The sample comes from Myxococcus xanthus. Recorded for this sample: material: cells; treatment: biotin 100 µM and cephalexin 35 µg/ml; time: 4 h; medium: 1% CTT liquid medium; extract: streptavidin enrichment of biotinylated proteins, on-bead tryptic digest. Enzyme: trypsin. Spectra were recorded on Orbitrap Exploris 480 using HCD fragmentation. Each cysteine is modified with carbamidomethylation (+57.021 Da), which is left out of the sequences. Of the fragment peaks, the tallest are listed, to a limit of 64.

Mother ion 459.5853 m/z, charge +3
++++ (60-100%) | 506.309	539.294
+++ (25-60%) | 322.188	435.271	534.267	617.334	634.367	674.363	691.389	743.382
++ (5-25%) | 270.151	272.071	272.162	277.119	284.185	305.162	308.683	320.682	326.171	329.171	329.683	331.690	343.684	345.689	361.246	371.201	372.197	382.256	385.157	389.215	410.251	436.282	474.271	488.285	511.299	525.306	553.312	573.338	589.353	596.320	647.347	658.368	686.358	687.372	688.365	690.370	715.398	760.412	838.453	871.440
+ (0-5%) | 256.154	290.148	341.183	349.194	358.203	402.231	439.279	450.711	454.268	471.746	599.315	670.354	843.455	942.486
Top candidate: GRPVEFGQALFR [secure, 99%]
Modified residues: none; Chemical formula: C63H97N19O16; Monoisotopic mass: 1375.7361 Da; Precursor error: -1.4 ppm; Share of listed intensity explained: 65%; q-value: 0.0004; Precursor neutral mass: 1375.734 Da; Specificity: one end was not made by the enzyme; Residues whose order the peaks leave open: G1-V4, F11-R12
Matched peaks: b5^2 at 270.151, internal EF at 277.119, y2-17 at 305.162, y2 at 322.188, internal PVE at 326.171, b6^2 at 343.684, b7^2 at 372.197, a4 at 382.256, b4 at 410.251, y3 at 435.271, b9^2 at 471.746, y4 at 506.309, a5 at 511.299, b5 at 539.294, y5-17 at 617.334, y5 at 634.367, a6 at 658.368, y6-17 at 674.363, b6 at 686.358, y6 at 691.389, b7 at 743.382, y7 at 838.453, b8 at 871.440, b9 at 942.486